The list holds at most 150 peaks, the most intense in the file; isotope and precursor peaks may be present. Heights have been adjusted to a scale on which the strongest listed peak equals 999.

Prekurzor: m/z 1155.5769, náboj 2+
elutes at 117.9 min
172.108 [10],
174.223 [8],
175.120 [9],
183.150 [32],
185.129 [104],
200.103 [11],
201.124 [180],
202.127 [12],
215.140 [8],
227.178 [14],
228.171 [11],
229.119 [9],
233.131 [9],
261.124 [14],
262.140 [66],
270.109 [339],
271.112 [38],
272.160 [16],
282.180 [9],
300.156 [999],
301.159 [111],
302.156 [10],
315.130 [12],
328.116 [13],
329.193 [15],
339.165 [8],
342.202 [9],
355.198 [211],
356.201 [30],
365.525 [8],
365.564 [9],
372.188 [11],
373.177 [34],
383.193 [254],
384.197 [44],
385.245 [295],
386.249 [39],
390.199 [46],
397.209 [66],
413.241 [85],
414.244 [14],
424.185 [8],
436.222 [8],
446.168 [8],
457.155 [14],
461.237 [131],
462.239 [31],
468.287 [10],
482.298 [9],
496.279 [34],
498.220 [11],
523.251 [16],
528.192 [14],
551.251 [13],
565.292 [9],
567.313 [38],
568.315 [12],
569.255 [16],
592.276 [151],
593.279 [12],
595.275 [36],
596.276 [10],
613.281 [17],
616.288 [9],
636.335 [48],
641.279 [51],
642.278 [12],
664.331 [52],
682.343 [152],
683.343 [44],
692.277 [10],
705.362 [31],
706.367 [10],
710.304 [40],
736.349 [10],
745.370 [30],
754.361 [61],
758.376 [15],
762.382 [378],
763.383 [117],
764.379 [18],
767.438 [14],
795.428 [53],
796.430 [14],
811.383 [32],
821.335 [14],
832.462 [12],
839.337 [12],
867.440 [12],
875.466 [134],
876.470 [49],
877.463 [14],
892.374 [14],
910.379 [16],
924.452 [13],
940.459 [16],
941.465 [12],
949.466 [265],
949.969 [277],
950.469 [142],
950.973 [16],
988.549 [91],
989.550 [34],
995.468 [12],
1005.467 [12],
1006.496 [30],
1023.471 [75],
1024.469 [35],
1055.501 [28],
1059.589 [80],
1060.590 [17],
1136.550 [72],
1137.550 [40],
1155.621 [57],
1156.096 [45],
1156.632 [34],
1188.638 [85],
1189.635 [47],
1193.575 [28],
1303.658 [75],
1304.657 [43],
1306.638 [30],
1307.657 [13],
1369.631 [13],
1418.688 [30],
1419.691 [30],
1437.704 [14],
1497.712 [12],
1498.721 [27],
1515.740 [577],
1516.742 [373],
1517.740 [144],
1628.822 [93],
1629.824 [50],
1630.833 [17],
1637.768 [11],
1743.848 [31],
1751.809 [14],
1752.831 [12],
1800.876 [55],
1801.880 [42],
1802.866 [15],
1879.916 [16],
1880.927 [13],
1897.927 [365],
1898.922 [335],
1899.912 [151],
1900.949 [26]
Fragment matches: y(2) = 262.140, y(3) = 390.199, y(4) = 461.237, y(5) = 592.276, y(6) = 705.362, y(7) = 762.382, y(8) = 875.466, y(9) = 988.549, y(10) = 1059.589, y(11) = 1188.638, y(12) = 1303.658, y(13) = 1418.688, y(14) = 1515.740, y(14)^2 = 758.376, y(15) = 1628.822, y(16) = 1743.848, y(17) = 1800.876, y(18) = 1897.927, y(18)^2 = 949.466, b(2) = 185.129, b(3) = 300.156, b(4) = 413.241, b(6) = 567.313, b(7) = 682.343, b(8) = 795.428, y(3)-18 = 372.188, y(3)-17 = 373.177, y(14)-17 = 1498.721, y(18)-18 = 1879.916, y(18)-18^2 = 940.459, b(7)-18 = 664.331, a(3) = 272.160, a(4) = 385.245, internal AQ-28 = 172.108, internal AQ = 200.103, internal DI-28 = 201.124, internal LI = 227.178, internal DI = 229.119, internal PGD = 270.109, internal GLM = 302.156, internal AQD = 315.130, internal PDD = 328.116, internal DIPG = 383.193, internal ADIP = 397.209, internal MAQD = 446.168, internal PDDE = 457.155, internal PDDEA = 528.192, internal PGDLPD = 595.275, internal PDDEAL = 641.279, internal DI-28+i = 202.127, internal PGD+i = 271.112, b(3)+i = 301.159, internal DIPG+i = 384.197, a(4)+i = 386.249, b(4)+i = 414.244, y(4)+i = 462.239, b(6)+i = 568.315, y(5)+i = 593.279, internal PGDLPD+i = 596.276, internal PDDEAL+i = 642.278, b(7)+i = 683.343, y(6)+i = 706.367, y(7)+i = 763.383, b(8)+i = 796.430, y(8)+i = 876.470, y(18)^2+i = 949.969, y(18)^2+2i = 950.469, y(18)^2+3i = 950.973, y(9)+i = 989.550, y(10)+i = 1060.590, y(11)+i = 1189.635, y(12)+i = 1304.657, y(13)+i = 1419.691, y(14)+i = 1516.742, y(14)+2i = 1517.740, y(15)+i = 1629.824, y(15)+2i = 1630.833, y(17)+i = 1801.880, y(18)-18+i = 1880.927, y(18)+i = 1898.922, y(18)+2i = 1899.912
Rank 1: IADIPGDLPDDEALIGLMAQDK
Confidence: 99%
Formula: C100H164N24O36S; Monoisotopic mass: 2309.1461 Da; Explained intensity: 84%; Bond coverage: 19 of 21; Source protein: 3-dehydroquinate synthase (aroB, A1B1J4); Neutral mass: 2309.139 Da; Order not shown by the fragments: I1-A2, D21-K22

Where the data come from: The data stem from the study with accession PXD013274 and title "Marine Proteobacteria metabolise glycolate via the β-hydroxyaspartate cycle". This one is from Paracoccus denitrificans PD1222. Recorded for this sample: strain: PD1222; material: cells; time: mid-exponential phase; extract: SDS lysate, tryptic peptides (SP3). Proteins were cut into peptides with trypsin. Recorded on Q Exactive.